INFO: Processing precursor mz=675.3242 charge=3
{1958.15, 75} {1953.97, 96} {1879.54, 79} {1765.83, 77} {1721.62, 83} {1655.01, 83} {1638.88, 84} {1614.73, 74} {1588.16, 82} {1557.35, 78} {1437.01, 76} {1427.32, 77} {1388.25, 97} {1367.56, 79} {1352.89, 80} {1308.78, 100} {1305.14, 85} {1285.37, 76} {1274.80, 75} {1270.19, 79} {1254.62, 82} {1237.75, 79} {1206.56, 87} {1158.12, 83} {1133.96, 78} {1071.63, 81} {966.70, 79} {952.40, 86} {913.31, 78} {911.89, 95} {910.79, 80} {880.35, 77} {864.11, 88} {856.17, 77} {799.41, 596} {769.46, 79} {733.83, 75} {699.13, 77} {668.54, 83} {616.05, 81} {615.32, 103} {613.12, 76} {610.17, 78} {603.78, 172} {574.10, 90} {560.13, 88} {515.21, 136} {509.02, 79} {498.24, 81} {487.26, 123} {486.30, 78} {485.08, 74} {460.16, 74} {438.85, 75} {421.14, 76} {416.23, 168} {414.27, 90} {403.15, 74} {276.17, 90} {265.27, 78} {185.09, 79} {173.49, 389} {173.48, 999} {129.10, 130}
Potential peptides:
  FKSPQTEPYM[+15.9949]PSQAPGSR, probability 90%
Calculated monoisotopic mass: 2022.9469 Da
Share of listed intensity explained: 18%
Backbone bonds with an ion: 6 of 17
From protein: ATP-dependent Clp protease proteolytic subunit (CHLRE_12g500950v5, A8IJ60)
Order not fixed by the main ion series: F1-K2, S3-E7, P8-M10, P11-S12, P15-R18
Ion assignments:
  276.17 b2
  416.23 y4
  487.26 y5
  603.78 y11++
  615.32 y6
  799.41 y8
  1206.56 y11

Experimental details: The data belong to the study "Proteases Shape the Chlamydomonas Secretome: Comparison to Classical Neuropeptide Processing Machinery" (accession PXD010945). The sample was sourced from Chlamydomonas reinhardtii. The protein sample was treated with trypsin for digestion. Instrument: Orbitrap Fusion; fragmentation: HCD.